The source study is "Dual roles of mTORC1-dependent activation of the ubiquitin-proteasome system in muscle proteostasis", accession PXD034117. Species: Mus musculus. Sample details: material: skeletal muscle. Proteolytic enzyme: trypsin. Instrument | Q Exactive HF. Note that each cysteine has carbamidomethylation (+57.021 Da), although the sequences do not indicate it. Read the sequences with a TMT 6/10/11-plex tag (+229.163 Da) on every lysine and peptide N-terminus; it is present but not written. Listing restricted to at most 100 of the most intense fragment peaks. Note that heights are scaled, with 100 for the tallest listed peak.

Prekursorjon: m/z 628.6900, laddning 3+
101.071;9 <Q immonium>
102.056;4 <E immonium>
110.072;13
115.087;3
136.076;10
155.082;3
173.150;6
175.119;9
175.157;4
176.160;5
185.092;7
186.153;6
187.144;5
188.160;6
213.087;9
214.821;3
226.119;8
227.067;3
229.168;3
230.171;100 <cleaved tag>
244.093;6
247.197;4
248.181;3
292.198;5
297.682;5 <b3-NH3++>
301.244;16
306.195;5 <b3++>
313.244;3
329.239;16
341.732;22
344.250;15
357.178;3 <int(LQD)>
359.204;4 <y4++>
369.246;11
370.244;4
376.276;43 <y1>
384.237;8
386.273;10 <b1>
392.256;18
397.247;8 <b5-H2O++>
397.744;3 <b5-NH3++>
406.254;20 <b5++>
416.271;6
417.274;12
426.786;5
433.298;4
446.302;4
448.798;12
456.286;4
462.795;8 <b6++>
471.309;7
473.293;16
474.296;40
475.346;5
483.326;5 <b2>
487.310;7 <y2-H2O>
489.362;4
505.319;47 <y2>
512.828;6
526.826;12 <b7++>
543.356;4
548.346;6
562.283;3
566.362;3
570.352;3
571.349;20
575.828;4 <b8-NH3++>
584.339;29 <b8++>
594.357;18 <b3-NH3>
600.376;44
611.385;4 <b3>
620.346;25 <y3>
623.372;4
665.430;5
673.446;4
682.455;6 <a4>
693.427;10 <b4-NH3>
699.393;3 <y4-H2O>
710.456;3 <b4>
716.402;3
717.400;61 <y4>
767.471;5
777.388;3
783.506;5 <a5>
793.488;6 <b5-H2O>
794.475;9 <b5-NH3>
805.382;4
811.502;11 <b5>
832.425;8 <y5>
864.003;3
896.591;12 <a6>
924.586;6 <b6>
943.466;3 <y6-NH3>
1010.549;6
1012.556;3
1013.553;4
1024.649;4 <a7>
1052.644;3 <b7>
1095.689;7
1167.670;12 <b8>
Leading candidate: RPQVTLQDPDEK
How sure: 0.90
Theoretical neutral mass: 1883.0518 Da; Bond coverage: 11 of 11; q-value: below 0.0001; Taxon: Mus musculus